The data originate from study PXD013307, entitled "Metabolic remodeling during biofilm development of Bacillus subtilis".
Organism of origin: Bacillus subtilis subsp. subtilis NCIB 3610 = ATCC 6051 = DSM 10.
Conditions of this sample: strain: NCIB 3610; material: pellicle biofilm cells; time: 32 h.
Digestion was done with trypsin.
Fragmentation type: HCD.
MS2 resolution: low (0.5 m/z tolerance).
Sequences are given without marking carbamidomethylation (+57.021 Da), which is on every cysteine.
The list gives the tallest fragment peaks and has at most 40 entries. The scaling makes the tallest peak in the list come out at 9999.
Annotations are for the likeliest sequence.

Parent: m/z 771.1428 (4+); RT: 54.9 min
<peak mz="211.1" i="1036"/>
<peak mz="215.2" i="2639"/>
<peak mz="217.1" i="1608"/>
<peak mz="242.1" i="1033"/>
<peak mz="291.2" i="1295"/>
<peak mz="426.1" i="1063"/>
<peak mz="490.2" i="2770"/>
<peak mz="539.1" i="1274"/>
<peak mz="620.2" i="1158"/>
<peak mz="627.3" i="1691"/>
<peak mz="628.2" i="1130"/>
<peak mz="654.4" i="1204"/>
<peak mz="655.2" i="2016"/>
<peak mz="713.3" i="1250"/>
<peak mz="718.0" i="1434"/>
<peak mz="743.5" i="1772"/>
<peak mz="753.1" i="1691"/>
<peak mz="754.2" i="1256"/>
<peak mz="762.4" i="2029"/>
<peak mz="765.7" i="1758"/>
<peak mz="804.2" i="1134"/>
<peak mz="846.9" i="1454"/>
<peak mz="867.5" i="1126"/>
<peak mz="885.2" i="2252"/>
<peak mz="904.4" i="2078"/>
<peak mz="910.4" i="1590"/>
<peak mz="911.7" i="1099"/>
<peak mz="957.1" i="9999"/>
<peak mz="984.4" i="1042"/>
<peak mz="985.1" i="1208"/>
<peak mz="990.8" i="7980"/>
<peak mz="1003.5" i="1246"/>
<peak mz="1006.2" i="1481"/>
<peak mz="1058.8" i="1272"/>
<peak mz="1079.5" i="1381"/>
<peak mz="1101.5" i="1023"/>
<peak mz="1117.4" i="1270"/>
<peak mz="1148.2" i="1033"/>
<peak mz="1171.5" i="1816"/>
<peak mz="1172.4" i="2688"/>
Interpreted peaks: 291.2 [y3]; 490.2 [y5]; 627.3 [y6]; 910.4 [y9]; 1171.5 [y11]; 867.5 [y16^2]; 1079.5 [y19^2]; 846.9 [y22^3]; 215.2 [b2]; 655.2 [b6-H2O or y12^2]
Ranked matches: {"ITSELEDHFFEAQLLHNFGLLHAQSGK": 0.99}
Modifications: none
Calculated monoisotopic mass: 3080.5356 Da
Error: +2.1 ppm
Share of listed intensity explained: 24%
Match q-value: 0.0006
Protein: Regulatory protein RapG (rapG, O32294)
Measured neutral mass: 3080.542 Da
Order not shown by the fragments: I1-T2, S3-L5, E6-H8, F9-E11, A12-H16, N17-F18, G19-L21, A23-Q24, S25-K27